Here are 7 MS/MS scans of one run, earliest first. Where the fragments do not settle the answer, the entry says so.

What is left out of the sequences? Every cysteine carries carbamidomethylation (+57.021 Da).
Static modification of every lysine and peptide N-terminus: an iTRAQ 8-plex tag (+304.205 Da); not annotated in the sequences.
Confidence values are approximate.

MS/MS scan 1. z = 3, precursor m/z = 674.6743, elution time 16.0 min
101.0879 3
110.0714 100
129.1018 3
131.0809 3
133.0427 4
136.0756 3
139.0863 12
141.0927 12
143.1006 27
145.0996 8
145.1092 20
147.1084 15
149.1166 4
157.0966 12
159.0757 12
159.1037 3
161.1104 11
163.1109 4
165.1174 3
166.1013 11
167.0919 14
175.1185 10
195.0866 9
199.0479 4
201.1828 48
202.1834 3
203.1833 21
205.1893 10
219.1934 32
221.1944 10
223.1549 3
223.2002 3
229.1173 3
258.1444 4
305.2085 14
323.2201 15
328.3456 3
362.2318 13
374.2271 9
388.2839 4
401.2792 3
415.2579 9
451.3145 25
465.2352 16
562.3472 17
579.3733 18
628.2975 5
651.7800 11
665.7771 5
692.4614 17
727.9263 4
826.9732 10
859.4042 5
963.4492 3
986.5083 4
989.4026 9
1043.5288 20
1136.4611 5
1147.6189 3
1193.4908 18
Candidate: CYSCGGFGHIQK
Match confidence: 99%
Theoretical neutral mass: 2021.0073 Da | Source protein: Cellular nucleic acid-binding protein (CNBP, B3GN92) | Position in protein: 105-116
Labelled peaks:
110.0714: imm H
133.0427: imm C(cam)
136.0756: imm Y
305.2085: intact tag
415.2579: y4++
451.3145: y1
465.2352: b1
562.3472: y2-NH3
579.3733: y2
628.2975: b2
665.7771: b9++
692.4614: y3
989.4026: b6
1136.4611: b7
1147.6189: y8
1193.4908: b8

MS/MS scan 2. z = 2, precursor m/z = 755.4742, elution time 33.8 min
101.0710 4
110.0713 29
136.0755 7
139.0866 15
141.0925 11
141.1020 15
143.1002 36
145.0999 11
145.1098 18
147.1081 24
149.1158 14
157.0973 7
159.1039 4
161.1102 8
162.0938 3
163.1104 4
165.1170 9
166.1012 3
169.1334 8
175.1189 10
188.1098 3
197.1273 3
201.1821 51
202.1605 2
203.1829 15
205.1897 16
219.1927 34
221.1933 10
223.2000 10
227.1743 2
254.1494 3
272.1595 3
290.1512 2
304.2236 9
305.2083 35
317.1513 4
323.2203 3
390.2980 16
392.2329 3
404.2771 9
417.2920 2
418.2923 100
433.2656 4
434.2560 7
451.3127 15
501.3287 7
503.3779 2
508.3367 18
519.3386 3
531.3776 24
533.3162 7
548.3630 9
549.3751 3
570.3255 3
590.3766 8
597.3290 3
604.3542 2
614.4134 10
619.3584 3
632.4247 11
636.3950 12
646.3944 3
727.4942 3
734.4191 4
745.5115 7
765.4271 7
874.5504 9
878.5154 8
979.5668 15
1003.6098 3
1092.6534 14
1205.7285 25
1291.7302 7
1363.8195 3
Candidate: LITLEQGK
Match confidence: 99%
Theoretical neutral mass: 1508.9388 Da
Labelled peaks:
101.0710: imm Q
305.2083: intact tag
390.2980: a1
418.2923: b1
451.3127: y1
503.3779: a2
508.3367: y2
531.3776: b2
614.4134: b3-H2O
632.4247: b3
636.3950: y3
727.4942: b4-H2O
745.5115: b4
765.4271: y4
874.5504: b5
878.5154: y5
979.5668: y6
1092.6534: y7

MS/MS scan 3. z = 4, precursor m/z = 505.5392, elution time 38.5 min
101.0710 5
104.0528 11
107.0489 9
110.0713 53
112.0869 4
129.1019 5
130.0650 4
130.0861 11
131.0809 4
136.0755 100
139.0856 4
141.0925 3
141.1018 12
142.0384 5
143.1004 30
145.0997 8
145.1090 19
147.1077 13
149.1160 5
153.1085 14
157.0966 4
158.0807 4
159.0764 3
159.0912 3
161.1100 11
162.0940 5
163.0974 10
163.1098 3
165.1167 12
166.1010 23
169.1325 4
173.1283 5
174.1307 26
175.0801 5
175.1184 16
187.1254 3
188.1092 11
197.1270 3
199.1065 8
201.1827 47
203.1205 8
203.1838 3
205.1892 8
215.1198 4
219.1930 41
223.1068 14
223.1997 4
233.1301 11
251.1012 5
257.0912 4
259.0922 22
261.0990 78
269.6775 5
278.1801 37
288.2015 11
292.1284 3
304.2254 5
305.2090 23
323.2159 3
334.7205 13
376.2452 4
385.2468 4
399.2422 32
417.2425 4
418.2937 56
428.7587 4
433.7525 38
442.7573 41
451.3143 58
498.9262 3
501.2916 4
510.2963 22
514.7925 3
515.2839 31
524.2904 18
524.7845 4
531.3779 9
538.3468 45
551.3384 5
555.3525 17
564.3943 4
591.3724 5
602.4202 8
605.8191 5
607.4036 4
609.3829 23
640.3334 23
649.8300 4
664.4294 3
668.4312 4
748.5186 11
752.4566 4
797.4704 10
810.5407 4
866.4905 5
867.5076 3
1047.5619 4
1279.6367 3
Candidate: LHLESYYSIASK
Match confidence: 99%
Theoretical neutral mass: 2018.1298 Da
Labelled peaks:
110.0713: imm H
131.0809: int(AS-CO)
136.0755: imm Y
159.0764: int(AS)
223.1068: int(SY-CO)
251.1012: int(SY)
269.6775: y2++
278.1801: b2++
305.2090: intact tag
334.7205: b3++
399.2422: b4++
418.2937: b1
433.7525: b5-H2O++
442.7573: b5++
451.3143: y1
515.2839: b6-H2O++
524.2904: b6++
538.3468: y2
555.3525: b2
591.3724: y3-H2O
605.8191: b7++
609.3829: y3
640.3334: b8-H2O++
668.4312: b3
797.4704: b4
866.4905: b5-H2O
1047.5619: b6

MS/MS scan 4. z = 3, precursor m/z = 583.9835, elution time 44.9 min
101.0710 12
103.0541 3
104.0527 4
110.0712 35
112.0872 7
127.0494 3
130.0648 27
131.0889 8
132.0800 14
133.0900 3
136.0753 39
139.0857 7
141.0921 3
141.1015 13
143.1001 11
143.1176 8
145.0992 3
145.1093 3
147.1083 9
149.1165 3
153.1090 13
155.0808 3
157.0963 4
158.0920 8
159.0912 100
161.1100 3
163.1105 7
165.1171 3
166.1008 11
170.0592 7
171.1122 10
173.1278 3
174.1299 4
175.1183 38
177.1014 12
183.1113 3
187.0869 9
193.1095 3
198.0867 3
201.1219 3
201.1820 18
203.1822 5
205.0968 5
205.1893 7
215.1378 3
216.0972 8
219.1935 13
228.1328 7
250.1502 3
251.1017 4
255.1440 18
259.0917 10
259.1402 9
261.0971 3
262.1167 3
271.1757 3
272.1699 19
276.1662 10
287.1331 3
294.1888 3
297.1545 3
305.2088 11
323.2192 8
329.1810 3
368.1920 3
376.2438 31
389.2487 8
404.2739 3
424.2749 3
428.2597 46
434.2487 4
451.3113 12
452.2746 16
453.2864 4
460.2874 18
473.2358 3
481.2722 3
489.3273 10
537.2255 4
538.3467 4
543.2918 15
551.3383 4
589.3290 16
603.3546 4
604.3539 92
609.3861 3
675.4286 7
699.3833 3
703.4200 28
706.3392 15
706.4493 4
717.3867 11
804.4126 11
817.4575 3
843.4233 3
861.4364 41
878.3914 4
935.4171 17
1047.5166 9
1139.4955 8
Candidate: ALDVWGSQEALTR
Match confidence: 99%
Theoretical neutral mass: 1748.9364 Da | Source protein: Solute carrier family 30 member 9 (slc30a9, A0AA49XVY5) | Position in protein: 153-165
Labelled peaks:
101.0710: imm Q
112.0872: imm R-NH3
158.0920: y1-NH3
159.0912: imm W
175.1183: y1
198.0867: int(SQ-H2O)
215.1378: int(LT)
216.0972: int(SQ)
259.1402: y2-NH3
276.1662: y2
305.2088: intact tag
376.2438: b1
389.2487: y3
460.2874: y4
489.3273: b2
589.3290: y5
604.3539: b3
675.4286: a4
699.3833: y6-H2O
703.4200: b4
717.3867: y6
804.4126: y7
843.4233: y8-H2O
861.4364: y8
1047.5166: y9

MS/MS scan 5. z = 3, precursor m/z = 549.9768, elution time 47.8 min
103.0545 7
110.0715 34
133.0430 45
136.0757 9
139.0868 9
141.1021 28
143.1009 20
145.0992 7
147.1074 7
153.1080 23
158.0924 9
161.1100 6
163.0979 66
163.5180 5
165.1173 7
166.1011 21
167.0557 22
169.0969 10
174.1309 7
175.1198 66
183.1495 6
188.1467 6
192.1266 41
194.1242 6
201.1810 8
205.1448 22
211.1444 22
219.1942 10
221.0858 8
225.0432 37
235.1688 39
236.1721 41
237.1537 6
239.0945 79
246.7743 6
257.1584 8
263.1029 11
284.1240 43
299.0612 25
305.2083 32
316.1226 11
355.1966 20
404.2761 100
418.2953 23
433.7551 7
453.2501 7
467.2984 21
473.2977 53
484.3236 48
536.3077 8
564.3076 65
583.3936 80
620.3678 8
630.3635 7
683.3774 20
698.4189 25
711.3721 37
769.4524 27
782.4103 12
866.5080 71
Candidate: VCFAPADVPLVR
Match confidence: 99%
Theoretical neutral mass: 1646.9121 Da | Source protein: Acyltransferase (mogat2, A0AA49XX38) | Position in protein: 3-14
Labelled peaks:
133.0430: imm C(cam)
158.0924: y1-NH3
175.1198: y1
257.1584: y2-NH3
284.1240: int(PAD)
305.2083: intact tag
404.2761: b1
433.7551: y8++
467.2984: y4-NH3
484.3236: y4
536.3077: a2
564.3076: b2
583.3936: y5
683.3774: a3
698.4189: y6
711.3721: b3
769.4524: y7
782.4103: b4
866.5080: y8

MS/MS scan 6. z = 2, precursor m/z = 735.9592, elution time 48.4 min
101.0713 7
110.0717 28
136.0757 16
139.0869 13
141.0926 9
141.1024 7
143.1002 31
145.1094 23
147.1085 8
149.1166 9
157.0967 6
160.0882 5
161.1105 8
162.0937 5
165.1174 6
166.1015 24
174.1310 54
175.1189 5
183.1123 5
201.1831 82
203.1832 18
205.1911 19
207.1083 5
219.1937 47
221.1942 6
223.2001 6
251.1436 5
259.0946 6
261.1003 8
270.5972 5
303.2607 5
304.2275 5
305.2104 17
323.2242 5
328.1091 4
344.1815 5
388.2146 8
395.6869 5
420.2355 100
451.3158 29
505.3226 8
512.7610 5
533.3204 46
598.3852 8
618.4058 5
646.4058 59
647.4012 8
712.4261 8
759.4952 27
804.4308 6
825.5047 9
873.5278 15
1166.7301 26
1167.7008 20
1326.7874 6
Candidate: DLLLNFK
Match confidence: 95%
Theoretical neutral mass: 1469.9067 Da
Labelled peaks:
305.2104: intact tag
420.2355: b1
451.3158: y1
505.3226: a2
533.3204: b2
598.3852: y2
618.4058: a3
646.4058: b3
712.4261: y3
759.4952: b4
825.5047: y4
873.5278: b5

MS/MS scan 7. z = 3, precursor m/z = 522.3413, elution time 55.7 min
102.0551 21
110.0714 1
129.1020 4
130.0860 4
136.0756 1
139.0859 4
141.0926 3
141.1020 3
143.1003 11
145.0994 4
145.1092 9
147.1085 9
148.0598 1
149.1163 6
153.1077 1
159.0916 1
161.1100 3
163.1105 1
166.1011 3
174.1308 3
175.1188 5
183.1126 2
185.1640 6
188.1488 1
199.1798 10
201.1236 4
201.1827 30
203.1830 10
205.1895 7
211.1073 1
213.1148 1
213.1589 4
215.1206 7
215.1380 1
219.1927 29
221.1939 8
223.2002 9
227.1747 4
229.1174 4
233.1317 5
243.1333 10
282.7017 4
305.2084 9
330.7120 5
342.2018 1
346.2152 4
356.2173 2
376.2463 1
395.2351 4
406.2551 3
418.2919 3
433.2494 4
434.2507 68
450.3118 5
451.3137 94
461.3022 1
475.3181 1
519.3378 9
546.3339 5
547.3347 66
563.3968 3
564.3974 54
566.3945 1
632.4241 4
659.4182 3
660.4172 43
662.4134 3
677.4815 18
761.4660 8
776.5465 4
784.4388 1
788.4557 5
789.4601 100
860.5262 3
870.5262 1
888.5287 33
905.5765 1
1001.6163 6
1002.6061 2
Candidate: LELEVLLK
Match confidence: 55%
Close rivals: LELELVLK (20%); something else (25%)
The order of two neighbouring residues is in doubt.
Labelled peaks for the first candidate:
102.0551: imm E
185.1640: int(VL-CO)
199.1798: int(LL-CO)
201.1236: int(EV-CO)
211.1073: int(EV-H2O)
213.1589: int(VL)
215.1380: int(EL-CO)
227.1747: int(LL)
229.1174: int(EV)
243.1333: int(EL)
282.7017: y2++
305.2084: intact tag
342.2018: int(LEV)
418.2919: b1
451.3137: y1
519.3378: a2
547.3347: b2
564.3974: y2
632.4241: a3
660.4172: b3
677.4815: y3
761.4660: a4
776.5465: y4
789.4601: b4
860.5262: a5
888.5287: b5
1001.6163: b6

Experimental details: Enzyme used for proteolysis: trypsin. The measurements were made on Q Exactive.